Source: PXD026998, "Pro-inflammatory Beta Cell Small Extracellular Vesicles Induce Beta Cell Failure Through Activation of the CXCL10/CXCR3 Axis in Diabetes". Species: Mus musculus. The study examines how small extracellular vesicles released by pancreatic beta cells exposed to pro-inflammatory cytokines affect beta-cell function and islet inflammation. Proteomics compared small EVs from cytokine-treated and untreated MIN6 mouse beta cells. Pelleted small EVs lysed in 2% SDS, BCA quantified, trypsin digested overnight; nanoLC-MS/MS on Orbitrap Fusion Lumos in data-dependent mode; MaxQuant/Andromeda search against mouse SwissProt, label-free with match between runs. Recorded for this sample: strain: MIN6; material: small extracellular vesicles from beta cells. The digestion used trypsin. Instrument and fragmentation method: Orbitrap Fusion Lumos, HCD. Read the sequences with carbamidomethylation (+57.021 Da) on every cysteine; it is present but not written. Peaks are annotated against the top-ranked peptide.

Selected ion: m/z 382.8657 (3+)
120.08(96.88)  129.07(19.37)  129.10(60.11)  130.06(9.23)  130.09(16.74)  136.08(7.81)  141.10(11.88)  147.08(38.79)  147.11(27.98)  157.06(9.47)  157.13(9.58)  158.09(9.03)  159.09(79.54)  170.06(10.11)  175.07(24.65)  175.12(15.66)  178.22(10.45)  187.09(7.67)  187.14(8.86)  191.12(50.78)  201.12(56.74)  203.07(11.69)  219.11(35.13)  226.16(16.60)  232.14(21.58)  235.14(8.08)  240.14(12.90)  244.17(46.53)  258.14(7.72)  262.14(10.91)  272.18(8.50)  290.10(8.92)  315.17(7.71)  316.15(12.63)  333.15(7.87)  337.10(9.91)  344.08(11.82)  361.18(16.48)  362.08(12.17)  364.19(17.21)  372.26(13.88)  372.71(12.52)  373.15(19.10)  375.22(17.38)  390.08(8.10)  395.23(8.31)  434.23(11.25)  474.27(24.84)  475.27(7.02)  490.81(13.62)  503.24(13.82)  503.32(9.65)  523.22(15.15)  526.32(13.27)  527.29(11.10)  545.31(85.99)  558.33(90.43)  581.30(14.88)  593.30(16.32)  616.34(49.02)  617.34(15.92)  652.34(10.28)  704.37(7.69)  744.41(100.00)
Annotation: y1 +K (147.11), y2 +P (244.17), y3 +K (372.26), y5 +GE (558.33), y6 +W (744.41), y6 2+ (372.71), b2 +SS (175.07), b3 +D (290.10), y1-H2O (129.10), y1-NH3 (130.09), y2-H2O (226.16), y6-NH3 2+ (364.19), b2-H2O (157.06), a2 (147.08), internal GEK (315.17), internal SDL (316.15), internal WGE (373.15), W immonium (159.09)
Peptide matches:
  SSDLWGEKPK, almost certain
Modified residues: none; Chemical formula: C51H79N13O17; Cleavages seen: 7 of 9; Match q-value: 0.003; Source protein: Complement C3 (C3, Q2UVX4); Protein's organism: Bos taurus; Residues the ladder does not order: G6-E7